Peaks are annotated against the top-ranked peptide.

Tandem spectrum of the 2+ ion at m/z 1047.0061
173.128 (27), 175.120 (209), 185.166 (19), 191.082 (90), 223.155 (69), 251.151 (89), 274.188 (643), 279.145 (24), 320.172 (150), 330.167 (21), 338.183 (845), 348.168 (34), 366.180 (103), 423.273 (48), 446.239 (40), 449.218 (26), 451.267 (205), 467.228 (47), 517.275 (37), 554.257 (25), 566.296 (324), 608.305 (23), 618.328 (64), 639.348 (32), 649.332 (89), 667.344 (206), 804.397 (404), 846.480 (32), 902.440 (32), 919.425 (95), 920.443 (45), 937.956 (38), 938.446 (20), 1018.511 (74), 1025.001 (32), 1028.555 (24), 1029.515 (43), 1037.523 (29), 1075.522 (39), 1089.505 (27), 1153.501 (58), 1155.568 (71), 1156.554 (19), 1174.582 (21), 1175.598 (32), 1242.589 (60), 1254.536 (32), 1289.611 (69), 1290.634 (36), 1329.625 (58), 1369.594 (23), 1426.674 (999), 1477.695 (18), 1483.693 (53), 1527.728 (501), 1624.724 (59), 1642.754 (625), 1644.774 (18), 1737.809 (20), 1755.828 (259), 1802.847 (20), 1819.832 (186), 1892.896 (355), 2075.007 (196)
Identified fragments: 173.128 a2, 175.120 y1, 223.155 int LH-CO, 251.151 int LH, 274.188 y2, 320.172 b3-H2O, 330.167 int IDT, 338.183 b3, 366.180 int HID, 423.273 a4, 446.239 y4, 451.267 b4, 467.228 int HIDT, 517.275 y5, 566.296 b5, 618.328 y6, 639.348 a6, 649.332 b6-H2O, 667.344 b6, 804.397 y7, 919.425 y8, 920.443 b9-H2O, 937.956 y17-H2O++, 1018.511 y9, 1075.522 b10, 1155.568 y10, 1174.582 b11, 1242.589 y11, 1289.611 b12, 1329.625 y12, 1426.674 y13, 1527.728 y14, 1624.724 y15-H2O, 1642.754 y15, 1737.809 y16-H2O, 1755.828 y16, 1819.832 b17, 1892.896 y17
Matches:
1) SLHIDTPSSHVDWTAGDVR (0.99)
Modified residues: none | Formula: C90H137N27O31 | Monoisotopic mass: 2091.9974 Da | Intensity explained: 88% | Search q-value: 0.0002 | Protein match: Phenolphthiocerol synthesis polyketide synthase type I Pks15/1 (SRIMR7_01755, A0ABY3YSW9) | Residues: 2452-2470 | Taxon: Streptomyces rimosus

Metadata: The analysed material came from Streptomyces rimosus subsp. rimosus. Sample details: material: cells. Proteolysis was carried out with trypsin. Instrument used: Q Exactive HF. The software merged each recognised isotope cluster into one peak at charge 1.